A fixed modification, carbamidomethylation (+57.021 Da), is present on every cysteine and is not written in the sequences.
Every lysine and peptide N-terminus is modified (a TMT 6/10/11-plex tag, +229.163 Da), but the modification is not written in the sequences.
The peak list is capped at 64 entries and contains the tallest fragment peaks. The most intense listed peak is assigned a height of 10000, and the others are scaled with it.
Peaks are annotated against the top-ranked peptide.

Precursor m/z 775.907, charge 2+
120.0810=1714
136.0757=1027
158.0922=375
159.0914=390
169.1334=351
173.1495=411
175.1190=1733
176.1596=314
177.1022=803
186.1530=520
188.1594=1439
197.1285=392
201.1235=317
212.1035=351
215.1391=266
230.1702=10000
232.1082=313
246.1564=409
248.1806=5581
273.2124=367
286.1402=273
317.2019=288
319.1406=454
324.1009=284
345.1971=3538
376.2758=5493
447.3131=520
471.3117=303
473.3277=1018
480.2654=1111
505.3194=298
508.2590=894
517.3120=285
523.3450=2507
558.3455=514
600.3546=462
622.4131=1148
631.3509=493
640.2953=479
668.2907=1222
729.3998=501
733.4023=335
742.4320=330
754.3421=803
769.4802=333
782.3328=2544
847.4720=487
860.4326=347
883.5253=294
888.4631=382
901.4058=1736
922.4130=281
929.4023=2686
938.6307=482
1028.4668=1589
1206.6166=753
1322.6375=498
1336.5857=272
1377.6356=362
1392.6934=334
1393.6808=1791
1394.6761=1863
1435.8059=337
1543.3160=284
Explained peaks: [(120.0810, "immonium F"), (136.0757, "immonium Y"), (230.1702, "intact tag"), (317.2019, "a_1"), (324.1009, "internal YC"), (345.1971, "b_1"), (376.2758, "y_1"), (480.2654, "a_2"), (508.2590, "b_2"), (523.3450, "y_2"), (622.4131, "y_3"), (640.2953, "a_3"), (668.2907, "b_3"), (754.3421, "a_4"), (769.4802, "y_4"), (782.3328, "b_4"), (883.5253, "y_5"), (901.4058, "a_5"), (929.4023, "b_5"), (1028.4668, "b_6"), (1206.6166, "y_7")]
Best match: DYCNFVFK (confidence 99%)
Mods: only the fixed ones | Molecular formula: C67[13C]8H109N13[15N]2O18S | Monoisotopic mass: 1549.8005 Da | Matched intensity: 59% | Backbone bonds with an ion: 7 of 7 | Source protein: Phospholipase D1 (PLD1, Q13393) | Protein positions: 648-655 | Species: Homo sapiens

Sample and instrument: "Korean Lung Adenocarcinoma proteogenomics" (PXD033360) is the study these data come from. Species of origin: Homo sapiens. Peptides were produced with trypsin as the protease. Acquisition: HCD on Q Exactive.